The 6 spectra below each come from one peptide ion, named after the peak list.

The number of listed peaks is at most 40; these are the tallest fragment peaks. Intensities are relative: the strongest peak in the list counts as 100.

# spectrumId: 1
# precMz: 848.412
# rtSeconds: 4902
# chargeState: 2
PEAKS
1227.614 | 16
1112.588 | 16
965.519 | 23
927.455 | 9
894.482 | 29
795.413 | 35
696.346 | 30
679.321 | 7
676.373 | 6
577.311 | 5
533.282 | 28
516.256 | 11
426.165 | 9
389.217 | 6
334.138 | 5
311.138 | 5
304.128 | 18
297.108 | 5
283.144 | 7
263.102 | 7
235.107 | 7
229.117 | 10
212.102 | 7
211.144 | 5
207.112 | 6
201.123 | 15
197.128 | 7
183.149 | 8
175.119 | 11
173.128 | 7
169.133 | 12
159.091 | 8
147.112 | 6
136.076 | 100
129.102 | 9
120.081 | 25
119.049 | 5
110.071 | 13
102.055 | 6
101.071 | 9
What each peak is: 175.12 -> y1, 533.28 -> y4, 696.35 -> y5, 795.41 -> y6, 894.48 -> y7, 965.52 -> y8, 1112.59 -> y9, 1227.61 -> y10, 516.26 -> y4-NH3, 679.32 -> y5-NH3, 304.13 -> b3-H2O, 212.10 -> int PN, 235.11 -> int FD-CO, 263.10 -> int FD, 283.14 -> int YF-CO, 311.14 -> int YF, 334.14 -> int DFA, 426.17 -> int YFD, 120.08 -> imm. F, 136.08 -> imm. Y
Peptide: GTYFDFAVVYPNFR 0.99

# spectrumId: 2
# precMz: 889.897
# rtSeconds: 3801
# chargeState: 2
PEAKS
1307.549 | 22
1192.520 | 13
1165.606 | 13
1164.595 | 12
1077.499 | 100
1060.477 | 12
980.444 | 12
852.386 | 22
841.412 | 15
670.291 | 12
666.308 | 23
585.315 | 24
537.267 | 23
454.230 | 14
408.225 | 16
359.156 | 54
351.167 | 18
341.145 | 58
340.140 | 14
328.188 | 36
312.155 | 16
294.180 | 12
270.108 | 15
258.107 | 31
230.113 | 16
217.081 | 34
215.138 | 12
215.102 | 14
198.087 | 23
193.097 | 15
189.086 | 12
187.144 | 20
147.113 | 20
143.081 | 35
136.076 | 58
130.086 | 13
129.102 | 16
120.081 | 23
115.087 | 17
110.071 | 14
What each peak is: 147.11 -> y1, 294.18 -> y2, 408.23 -> y3, 537.27 -> y4, 666.31 -> y5, 852.39 -> y6, 980.44 -> y8, 1077.50 -> y9, 1192.52 -> y10, 1307.55 -> y11, 143.08 -> b2, 258.11 -> b3, 359.16 -> b4, 129.10 -> y1-H2O, 130.09 -> y1-NH3, 1060.48 -> y9-NH3, 341.15 -> b4-H2O, 454.23 -> b5-H2O, 115.09 -> a2, 230.11 -> a3, 187.14 -> int TI-CO, 189.09 -> int DT-CO, 215.14 -> int TI, 217.08 -> int DT, 270.11 -> int DPG, 120.08 -> imm. F
Peptide: AADTIDDPGAWEENFK 0.99

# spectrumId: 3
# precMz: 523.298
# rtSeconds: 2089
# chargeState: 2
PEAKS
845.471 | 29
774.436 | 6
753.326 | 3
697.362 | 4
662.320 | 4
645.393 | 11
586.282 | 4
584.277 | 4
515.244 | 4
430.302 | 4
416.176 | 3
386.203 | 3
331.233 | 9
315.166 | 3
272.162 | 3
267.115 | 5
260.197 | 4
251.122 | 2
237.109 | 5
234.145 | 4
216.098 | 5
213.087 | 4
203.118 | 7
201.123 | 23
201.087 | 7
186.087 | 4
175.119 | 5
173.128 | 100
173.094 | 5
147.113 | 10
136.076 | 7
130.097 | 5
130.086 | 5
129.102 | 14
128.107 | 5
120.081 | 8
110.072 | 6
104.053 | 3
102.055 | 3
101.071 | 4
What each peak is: 147.11 -> y1, 260.20 -> y2, 331.23 -> y3, 430.30 -> y4, 645.39 -> y6, 774.44 -> y7, 845.47 -> y8, 201.12 -> b2, 272.16 -> b3, 129.10 -> y1-H2O, 130.09 -> y1-NH3, 173.13 -> a2, 201.09 -> int AE, 216.10 -> int SQ, 315.17 -> int SQV, 386.20 -> int SQVA, 416.18 -> int AESQ, 101.07 -> imm. Q, 102.06 -> imm. E
Peptide: SIAESQVALK 0.99

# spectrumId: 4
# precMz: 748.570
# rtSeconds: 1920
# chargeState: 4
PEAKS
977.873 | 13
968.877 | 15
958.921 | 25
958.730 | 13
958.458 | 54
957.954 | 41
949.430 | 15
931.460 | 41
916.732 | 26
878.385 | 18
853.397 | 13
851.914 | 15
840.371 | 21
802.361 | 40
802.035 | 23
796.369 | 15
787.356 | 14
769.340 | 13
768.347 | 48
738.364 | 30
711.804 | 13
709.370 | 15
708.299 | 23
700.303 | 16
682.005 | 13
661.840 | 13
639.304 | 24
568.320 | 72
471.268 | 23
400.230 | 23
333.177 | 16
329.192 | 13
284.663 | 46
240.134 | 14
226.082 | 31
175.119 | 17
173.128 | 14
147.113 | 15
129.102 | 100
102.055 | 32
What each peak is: 175.12 -> y1, 329.19 -> y3, 400.23 -> y4, 471.27 -> y5, 568.32 -> y6, 284.66 -> y6^2, 738.36 -> y14^2, 853.40 -> y16^2, 768.35 -> y21^3, 802.04 -> y22^3, 840.37 -> y23^3, 878.39 -> y24^3, 916.73 -> y25^3, 226.08 -> b2-H2O, 977.87 -> b17-NH3^2, 102.06 -> a1, 240.13 -> int PAA
Peptide: ENDNDTPRNDDDDDRPSPPEEPAAGPR 0.90

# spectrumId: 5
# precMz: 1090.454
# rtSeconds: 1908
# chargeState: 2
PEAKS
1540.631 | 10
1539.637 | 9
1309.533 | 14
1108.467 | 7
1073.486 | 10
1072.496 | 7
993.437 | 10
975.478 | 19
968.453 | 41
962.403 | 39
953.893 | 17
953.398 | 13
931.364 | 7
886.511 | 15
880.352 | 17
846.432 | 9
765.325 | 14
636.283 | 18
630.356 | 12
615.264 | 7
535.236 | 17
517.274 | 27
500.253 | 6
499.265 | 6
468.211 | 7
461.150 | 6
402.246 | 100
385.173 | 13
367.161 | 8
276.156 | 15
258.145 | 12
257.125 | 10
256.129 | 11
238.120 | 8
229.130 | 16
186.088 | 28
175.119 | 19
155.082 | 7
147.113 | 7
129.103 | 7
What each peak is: 147.11 -> y1, 276.16 -> y2, 535.24 -> y5, 636.28 -> y6, 765.33 -> y7, 880.35 -> y8, 993.44 -> y9, 1108.47 -> y10, 1309.53 -> y12, 1539.64 -> y14, 962.40 -> y18^2, 186.09 -> b3, 257.13 -> b4, 129.10 -> y1-H2O, 258.15 -> y2-H2O, 953.40 -> y18-H2O^2, 953.89 -> y18-NH3^2, 229.13 -> a4, 238.12 -> int PGT-H2O, 256.13 -> int PGT, 385.17 -> int PGTE, 615.26 -> int PGTETE, 1540.63 -> y14+i
Peptide: AGGAPGTETESNDIDETGSDEK 0.99

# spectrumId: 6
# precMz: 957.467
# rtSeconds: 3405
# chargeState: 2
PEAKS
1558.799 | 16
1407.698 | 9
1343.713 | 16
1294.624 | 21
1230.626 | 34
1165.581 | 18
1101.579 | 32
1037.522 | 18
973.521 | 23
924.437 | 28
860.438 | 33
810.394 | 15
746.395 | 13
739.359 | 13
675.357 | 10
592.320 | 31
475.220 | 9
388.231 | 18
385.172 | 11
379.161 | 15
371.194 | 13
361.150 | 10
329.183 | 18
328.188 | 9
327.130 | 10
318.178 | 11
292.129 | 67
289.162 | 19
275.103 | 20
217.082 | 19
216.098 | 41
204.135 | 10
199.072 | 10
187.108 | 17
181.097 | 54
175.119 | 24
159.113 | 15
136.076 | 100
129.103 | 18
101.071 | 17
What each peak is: 175.12 -> y1, 289.16 -> y2, 388.23 -> y3, 592.32 -> y5, 739.36 -> y6, 810.39 -> y7, 924.44 -> y8, 1037.52 -> y9, 1165.58 -> y10, 1294.62 -> y11, 1407.70 -> y12, 292.13 -> b2, 379.16 -> b3, 675.36 -> y6-CH4SO, 746.40 -> y7-CH4SO, 860.44 -> y8-CH4SO, 973.52 -> y9-CH4SO, 1101.58 -> y10-CH4SO, 1230.63 -> y11-CH4SO, 1343.71 -> y12-CH4SO, 1558.80 -> y14-CH4SO, 275.10 -> b2-NH3, 361.15 -> b3-H2O, 216.10 -> int QS, 329.18 -> int SQL, 371.19 -> int QLE, 101.07 -> imm. Q, 136.08 -> imm. Y
Peptide: YQSQLEQLNAM(ox)GFVNR 0.99

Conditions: Sample species: Drosophila melanogaster. For digestion, trypsin was used. Instrument: Q Exactive; fragmentation: HCD.